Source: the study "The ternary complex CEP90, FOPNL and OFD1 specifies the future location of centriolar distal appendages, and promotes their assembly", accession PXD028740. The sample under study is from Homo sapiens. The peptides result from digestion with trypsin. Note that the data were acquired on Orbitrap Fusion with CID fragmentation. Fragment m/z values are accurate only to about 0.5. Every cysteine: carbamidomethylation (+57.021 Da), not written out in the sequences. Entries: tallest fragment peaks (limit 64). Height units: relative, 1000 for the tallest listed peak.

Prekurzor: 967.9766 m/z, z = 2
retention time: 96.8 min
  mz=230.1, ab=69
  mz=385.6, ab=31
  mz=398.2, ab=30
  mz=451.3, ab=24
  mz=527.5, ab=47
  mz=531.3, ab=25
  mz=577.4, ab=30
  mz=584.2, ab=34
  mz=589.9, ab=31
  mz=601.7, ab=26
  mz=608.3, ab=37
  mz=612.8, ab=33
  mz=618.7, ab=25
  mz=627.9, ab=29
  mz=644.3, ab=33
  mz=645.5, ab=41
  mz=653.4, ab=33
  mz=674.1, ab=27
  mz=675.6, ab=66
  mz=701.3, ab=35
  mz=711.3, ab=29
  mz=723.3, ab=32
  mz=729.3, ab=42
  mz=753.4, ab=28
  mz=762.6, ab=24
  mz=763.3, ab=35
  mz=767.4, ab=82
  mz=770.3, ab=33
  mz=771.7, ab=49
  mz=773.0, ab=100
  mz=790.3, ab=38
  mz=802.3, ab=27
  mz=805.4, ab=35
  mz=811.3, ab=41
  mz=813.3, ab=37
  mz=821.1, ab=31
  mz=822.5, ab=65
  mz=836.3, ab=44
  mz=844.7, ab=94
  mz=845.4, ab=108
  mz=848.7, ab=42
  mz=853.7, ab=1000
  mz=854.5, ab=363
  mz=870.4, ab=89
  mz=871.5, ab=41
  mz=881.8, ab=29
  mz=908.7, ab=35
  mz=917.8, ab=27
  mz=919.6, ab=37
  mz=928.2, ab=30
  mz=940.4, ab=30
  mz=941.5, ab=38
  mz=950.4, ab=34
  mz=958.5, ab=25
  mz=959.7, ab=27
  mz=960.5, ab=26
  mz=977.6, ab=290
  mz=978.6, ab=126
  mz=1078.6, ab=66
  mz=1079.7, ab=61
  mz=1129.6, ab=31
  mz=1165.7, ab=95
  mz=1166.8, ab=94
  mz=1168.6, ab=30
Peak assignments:
ion	m/z
y(6)	767.4
y(8)	977.6
y(9)	1078.6
y(10)	1165.7
y(15) 2+	853.7
b(2)	230.1
b(7)	770.3
b(9)	958.5
b(11)	1168.6
y(15)-H2O 2+	844.7
b(7)-NH3	753.4
b(9)-H2O	940.4
y(8) isotope	978.6
Candidates, best first:
* TQPAENESTPIQQLLEH (prob. 99%)
Molecular formula: C82H131N23O31; Explained intensity: 45%; Cleavages seen: 5 of 16; Protein match: Bromodomain-containing protein 9 (BRD9, Q9H8M2); Neutral mass: 1933.939 Da; Specificity: one end was not made by the enzyme; Order not shown by the fragments: T1-Q2, P3-E7, P10-I11, Q12-H17